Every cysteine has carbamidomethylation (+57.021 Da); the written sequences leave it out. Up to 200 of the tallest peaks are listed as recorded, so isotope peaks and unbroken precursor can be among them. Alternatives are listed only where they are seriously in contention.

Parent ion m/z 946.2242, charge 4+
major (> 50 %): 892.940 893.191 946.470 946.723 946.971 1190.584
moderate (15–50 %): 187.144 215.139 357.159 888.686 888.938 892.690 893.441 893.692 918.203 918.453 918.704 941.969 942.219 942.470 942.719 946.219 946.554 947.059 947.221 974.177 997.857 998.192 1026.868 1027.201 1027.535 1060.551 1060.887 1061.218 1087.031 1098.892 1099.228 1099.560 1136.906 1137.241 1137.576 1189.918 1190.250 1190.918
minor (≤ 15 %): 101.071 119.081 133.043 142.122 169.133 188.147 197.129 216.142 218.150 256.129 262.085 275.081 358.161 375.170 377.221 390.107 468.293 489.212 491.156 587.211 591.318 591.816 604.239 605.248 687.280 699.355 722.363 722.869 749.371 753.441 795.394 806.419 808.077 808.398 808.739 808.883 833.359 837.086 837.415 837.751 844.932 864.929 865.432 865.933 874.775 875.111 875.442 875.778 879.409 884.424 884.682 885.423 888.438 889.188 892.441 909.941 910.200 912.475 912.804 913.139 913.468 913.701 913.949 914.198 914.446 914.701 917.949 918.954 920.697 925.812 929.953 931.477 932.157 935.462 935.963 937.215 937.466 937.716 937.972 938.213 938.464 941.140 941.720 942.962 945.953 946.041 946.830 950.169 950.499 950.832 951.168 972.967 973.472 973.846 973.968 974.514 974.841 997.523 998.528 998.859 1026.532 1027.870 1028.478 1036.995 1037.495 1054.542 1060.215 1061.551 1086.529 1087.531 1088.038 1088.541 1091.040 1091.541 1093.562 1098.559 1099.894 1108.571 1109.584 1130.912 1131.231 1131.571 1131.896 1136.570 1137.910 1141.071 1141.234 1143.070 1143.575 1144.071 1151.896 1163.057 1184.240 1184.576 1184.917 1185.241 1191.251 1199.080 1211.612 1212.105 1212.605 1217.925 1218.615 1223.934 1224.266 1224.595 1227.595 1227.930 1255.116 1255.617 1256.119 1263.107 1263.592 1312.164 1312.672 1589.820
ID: LTCNDTSAALLISHIVQSEIGDFDEALDREHLAK
Confidence in the match: firm, 99%
Other contenders: none
Modified residues: only the fixed ones | Elemental formula: C162H261N45O57S | Precursor error: +1.3 ppm | Matched intensity: 61% | Bond coverage: 23 of 33 | Protein match: FERM, ARHGEF and pleckstrin domain-containing protein 1 (FARP1, Q9Y4F1) | Protein positions: 149-182
Annotation: 101.071 Q immonium | 133.043 C(cam) immonium | 187.144 a2 | 188.147 a2 13C | 197.129 b2-18 | 215.139 b2 | 216.142 b2 13C | 218.150 y2 | 357.159 b3-18 | 358.161 b3-18 13C | 375.170 b3 | 377.221 y6(2+) | 390.107 int CND | 468.293 y4 | 489.212 b4 | 491.156 int TCND | 587.211 b5-17 | 591.318 y10(2+) | 591.816 y10(2+) 13C | 604.239 b5 | 605.248 b5 13C | 687.280 b6-18 | 722.363 y12(2+) | 722.869 y12(2+) 13C | 749.371 b14(2+) | 753.441 y6 | 808.077 y21(3+) | 837.086 y22(3+) | 837.415 y22(3+) 13C | 837.751 y22(3+) 13C2 | 864.929 y15(2+) | 865.432 y15(2+) 13C | 865.933 y15(2+) 13C2 | 874.775 y23(3+) | 875.111 y23(3+) 13C | 875.442 y23(3+) 13C2 | 875.778 y23(3+) 13C3 | 892.690 y32(4+) | 892.940 y32(4+) 13C | 893.191 y32(4+) 13C2 | 893.441 y32(4+) 13C3 | 912.475 y24(3+) | 917.949 y33(4+) | 941.720 prec-18(4+) | 941.969 prec-17(4+) | 942.219 prec-17(4+) 13C | 942.470 prec-17(4+) 13C2 | 942.719 prec-17(4+) 13C3 | 946.219 prec(4+) | 950.169 y25(3+) | 950.499 y25(3+) 13C | 950.832 y25(3+) 13C2 | 951.168 y25(3+) 13C3 | 972.967 y17(2+) | 973.472 y17(2+) 13C | 973.846 y26(3+) | 973.968 y17(2+) 13C2 | 974.177 y26(3+) 13C | 974.514 y26(3+) 13C2 | 974.841 y26(3+) 13C3 | 997.523 y27(3+) | 997.857 y27(3+) 13C | 998.192 y27(3+) 13C2 | 998.528 y27(3+) 13C3 | 1026.532 y28(3+) | 1026.868 y28(3+) 13C | 1027.201 y28(3+) 13C2 | 1027.535 y28(3+) 13C3 | 1028.478 y18-17(2+) | 1036.995 y18(2+) | 1037.495 y18(2+) 13C | 1060.215 y29(3+) | 1060.551 y29(3+) 13C | 1060.887 y29(3+) 13C2 | 1061.218 y29(3+) 13C3 | 1086.529 y19(2+) | 1087.031 y19(2+) 13C | 1087.531 y19(2+) 13C2 | 1088.038 y19(2+) 13C3 | 1098.559 y30(3+) | 1098.892 y30(3+) 13C | 1099.228 y30(3+) 13C2 | 1099.560 y30(3+) 13C3 | 1136.570 y31(3+) | 1136.906 y31(3+) 13C | 1137.241 y31(3+) 13C2 | 1137.576 y31(3+) 13C3 | 1143.070 y20(2+) | 1143.575 y20(2+) 13C | 1144.071 y20(2+) 13C2 | 1189.918 y32(3+) | 1190.250 y32(3+) 13C | 1190.584 y32(3+) 13C2 | 1190.918 y32(3+) 13C3 | 1211.612 y21(2+) | 1212.105 y21(2+) 13C | 1212.605 y21(2+) 13C2 | 1255.116 y22(2+) | 1255.617 y22(2+) 13C | 1256.119 y22(2+) 13C2 | 1589.820 y29(2+)

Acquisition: Derived from Homo sapiens. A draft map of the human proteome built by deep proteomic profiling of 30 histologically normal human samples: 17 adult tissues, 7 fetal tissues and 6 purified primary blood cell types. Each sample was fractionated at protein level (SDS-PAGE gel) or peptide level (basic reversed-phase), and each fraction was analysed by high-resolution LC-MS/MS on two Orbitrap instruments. Experimental condition: clinical group: histologically normal; time: fetal; material: ovary; extract: basic reversed-phase peptide fractionation; method: basic reversed-phase fractionation, LTQ Orbitrap Velos; fraction: 15. Enzyme: trypsin. Fragmentation mode: HCD.